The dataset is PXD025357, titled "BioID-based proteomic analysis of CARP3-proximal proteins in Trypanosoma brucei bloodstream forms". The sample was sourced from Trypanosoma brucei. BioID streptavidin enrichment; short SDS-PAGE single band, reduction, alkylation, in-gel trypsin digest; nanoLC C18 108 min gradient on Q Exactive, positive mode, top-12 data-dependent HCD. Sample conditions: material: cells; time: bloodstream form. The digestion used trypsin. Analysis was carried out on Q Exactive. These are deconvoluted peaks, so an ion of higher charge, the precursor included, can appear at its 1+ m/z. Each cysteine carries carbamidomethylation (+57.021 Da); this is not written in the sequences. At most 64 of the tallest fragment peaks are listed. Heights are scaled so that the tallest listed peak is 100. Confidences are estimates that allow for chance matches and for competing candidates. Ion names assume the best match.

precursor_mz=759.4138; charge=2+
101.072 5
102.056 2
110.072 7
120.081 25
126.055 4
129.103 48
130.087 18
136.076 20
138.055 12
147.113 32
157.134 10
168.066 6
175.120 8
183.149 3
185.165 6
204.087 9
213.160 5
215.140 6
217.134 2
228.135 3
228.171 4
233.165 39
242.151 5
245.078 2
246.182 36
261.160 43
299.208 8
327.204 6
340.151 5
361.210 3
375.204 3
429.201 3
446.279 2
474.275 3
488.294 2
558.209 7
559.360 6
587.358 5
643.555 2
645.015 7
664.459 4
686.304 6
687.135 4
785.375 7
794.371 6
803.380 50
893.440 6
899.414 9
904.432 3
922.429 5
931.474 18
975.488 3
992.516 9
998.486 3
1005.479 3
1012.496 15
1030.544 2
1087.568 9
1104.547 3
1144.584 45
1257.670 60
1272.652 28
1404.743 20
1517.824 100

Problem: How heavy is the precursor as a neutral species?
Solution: Take the m/z, subtract 1.00728, multiply what remains by 2, and you get 1516.813 Da.

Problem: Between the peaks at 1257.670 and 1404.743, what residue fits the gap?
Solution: Gap 147.073: phenylalanine (F), residue mass 147.068.

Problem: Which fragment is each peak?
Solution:
- 147.113: y1
- 246.182: y2
- 361.210: y3
- 803.380: y7
- 931.474: y8
- 1030.544: y9
- 1087.568: y10
- 1144.584: y11
- 1257.670: y12
- 1404.743: y13
- 261.160: b2
- 488.294: b5
- 587.358: b6
- 1272.652: b12
- 129.103: y1-H2O
- 130.087: y1-NH3
- 228.171: y2-H2O
- 785.375: y7-H2O
- 233.165: a2
- 559.360: a6
- 1517.824: precursor
- 228.135: LGG internal
- 245.078: ED internal
- 327.204: LGGV internal
- 375.204: FLGG internal
- 558.209: PSEED internal
- 102.056: imm(E)
- 120.081: imm(F)

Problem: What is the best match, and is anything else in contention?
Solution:
1. LFLGGVKPSEEDVK (confidence 99%)

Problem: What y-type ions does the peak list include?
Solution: y1, y2, y3, y7, y8, y9, y10, y11, y12 and y13.

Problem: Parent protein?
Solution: Translation elongation factor 1-beta, putative (Tb04.26G5.430, Q585J1), residues 56 to 69; it is shared, with other genes numbering 1.

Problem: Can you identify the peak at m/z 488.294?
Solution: The peak at m/z 488.294 is the ion b5, which here means the first 5 residues (LFLGG), charge 1+.